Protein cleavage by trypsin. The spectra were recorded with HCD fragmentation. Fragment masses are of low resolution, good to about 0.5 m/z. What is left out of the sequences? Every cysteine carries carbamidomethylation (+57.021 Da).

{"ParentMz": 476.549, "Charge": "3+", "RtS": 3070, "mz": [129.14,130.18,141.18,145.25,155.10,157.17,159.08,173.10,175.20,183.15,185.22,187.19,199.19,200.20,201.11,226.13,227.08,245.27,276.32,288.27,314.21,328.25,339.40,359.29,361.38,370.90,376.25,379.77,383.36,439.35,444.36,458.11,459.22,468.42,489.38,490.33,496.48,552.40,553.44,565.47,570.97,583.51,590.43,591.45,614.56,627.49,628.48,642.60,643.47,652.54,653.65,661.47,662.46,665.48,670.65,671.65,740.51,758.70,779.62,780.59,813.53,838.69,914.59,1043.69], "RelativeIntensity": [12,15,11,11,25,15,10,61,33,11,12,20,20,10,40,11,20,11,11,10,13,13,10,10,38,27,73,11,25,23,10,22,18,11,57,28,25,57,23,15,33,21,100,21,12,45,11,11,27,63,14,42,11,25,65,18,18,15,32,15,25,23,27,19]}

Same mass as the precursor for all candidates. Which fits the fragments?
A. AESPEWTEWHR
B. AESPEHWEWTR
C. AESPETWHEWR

Answer: C
For the b and y ions, the match counts are 10 for A, 11 for B and 14 for C.

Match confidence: high
Assigned peaks:
157.17	y1-H2O
159.08	imm(W)
173.10	a2
175.20	y1
183.15	b2-H2O
201.11	b2
288.27	b3
361.38	y2
458.11	y6++
570.97	y8++
614.56	y9++
627.49	y4 or b10++
813.53	y5
914.59	y6
1043.69	y7